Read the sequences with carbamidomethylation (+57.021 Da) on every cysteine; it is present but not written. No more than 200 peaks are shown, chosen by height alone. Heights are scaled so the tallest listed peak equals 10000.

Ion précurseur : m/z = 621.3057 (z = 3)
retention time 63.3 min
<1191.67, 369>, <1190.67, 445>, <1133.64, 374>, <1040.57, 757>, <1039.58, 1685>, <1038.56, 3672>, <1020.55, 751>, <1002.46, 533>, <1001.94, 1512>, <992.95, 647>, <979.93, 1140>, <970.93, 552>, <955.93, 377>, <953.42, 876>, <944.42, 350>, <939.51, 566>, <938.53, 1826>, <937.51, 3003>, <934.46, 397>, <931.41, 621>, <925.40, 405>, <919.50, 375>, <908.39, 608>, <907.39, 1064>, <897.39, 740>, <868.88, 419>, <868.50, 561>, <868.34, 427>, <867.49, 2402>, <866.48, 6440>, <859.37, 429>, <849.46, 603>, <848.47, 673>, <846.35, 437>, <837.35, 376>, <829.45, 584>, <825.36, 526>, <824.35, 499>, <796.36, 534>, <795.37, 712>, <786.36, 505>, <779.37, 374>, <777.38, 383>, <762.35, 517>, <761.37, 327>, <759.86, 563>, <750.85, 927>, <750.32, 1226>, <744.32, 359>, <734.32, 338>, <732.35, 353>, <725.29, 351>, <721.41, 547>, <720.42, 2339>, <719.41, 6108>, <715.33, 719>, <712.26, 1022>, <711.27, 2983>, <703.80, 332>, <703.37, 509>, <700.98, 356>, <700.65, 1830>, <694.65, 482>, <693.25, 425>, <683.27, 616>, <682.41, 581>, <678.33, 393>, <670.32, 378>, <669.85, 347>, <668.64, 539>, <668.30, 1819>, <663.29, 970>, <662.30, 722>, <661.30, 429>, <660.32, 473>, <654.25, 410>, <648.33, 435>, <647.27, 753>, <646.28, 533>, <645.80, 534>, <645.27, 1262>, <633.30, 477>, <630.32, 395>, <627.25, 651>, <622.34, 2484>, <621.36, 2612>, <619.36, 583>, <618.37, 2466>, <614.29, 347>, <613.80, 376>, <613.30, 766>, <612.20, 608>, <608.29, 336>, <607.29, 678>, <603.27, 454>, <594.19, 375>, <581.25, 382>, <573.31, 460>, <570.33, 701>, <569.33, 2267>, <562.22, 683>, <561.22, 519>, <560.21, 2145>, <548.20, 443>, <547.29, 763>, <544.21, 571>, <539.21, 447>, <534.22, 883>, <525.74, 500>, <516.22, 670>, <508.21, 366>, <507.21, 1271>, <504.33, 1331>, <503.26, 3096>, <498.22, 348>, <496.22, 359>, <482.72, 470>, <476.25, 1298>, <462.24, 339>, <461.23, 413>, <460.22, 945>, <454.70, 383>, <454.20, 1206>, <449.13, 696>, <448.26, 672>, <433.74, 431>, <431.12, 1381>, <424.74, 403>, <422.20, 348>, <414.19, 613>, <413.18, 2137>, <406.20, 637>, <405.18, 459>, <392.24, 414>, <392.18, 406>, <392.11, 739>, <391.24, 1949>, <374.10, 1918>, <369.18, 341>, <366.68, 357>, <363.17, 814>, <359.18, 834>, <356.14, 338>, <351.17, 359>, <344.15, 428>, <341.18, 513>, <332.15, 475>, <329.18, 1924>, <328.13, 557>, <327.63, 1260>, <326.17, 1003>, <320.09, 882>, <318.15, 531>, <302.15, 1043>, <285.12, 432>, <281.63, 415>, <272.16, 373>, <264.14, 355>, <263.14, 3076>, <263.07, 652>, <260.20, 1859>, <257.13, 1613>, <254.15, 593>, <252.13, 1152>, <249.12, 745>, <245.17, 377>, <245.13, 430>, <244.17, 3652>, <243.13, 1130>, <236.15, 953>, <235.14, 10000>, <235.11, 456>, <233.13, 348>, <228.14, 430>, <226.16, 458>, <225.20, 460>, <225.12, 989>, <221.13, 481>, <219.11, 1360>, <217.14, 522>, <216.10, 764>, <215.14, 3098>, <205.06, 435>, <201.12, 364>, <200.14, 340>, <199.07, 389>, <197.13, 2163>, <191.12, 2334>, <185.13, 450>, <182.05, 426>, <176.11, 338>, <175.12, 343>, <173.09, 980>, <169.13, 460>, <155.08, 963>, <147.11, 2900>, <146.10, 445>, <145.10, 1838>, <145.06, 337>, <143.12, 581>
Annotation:
a2: 235.14
y7: 866.48
y6: 719.41
y9: 1038.56
b2: 263.14
y8: 937.51
b6: 711.27
y1: 147.11
y5: 618.37
y7 isotope: 867.49
y6 isotope: 720.42
y3: 391.24
internal TNL: 329.18
internal EDM[Oxidation]-H2O: 374.10
y2: 260.20
internal FTNL: 476.25
b4: 507.21
b8-H2O: 907.39
b6 isotope: 712.26
a2 isotope: 236.15
internal TNLM: 460.22
internal DM[Oxidation]G: 320.09
internal FTN: 363.17
b6-CH4SO: 647.27
y9-H2O: 1020.55
internal EDM[Oxidation]: 392.11
internal EDM[Oxidation]G: 449.13
y7-H2O: 848.47
a6: 683.27
b8-H2O isotope: 908.39
y7-NH3: 849.46
internal GLT-H2O: 254.15
y5 isotope: 619.36
a7: 796.36
internal M[Oxidation]GL: 318.15
b7 isotope: 825.36
b7: 824.35
y11-H2O: 1190.67
y7²⁺: 433.74
b2-H2O: 245.13
internal VED: 344.15
b6-H2O: 693.25
y3 isotope: 392.24
b5: 654.25
b3: 392.18
b8: 925.40
y7-H2O²⁺: 424.74
y8-H2O: 919.50
y10-H2O: 1133.64
internal GLT: 272.16
y11-H2O isotope: 1191.67
b4 isotope: 508.21
b2 isotope: 264.14
y12-NH3²⁺: 669.85
Assignment: YVEDM[Oxidation]GLTAFTNLMIK (high)
Modified residues: oxidation on M5
Chemical formula: C83H132N18O26S2
Calculated monoisotopic mass: 1860.9002 Da
Explained intensity: 41%
Protein: Murinoglobulin-1 (Mug1, P28665)
Protein positions: 660-675
Precursor neutral mass: 1860.895 Da
Order not shown by the fragments: Y1-V2, N12-L13

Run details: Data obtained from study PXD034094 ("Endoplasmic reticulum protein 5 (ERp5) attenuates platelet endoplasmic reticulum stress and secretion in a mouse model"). The sample was taken from Mus musculus. Experimental condition: genotype: wild type; material: platelet releasate; treatment: thrombin 0.5 U/ml; time: 5 min; sex: male. Protease: trypsin. Instrument: Q Exactive HF (fragmentation by HCD).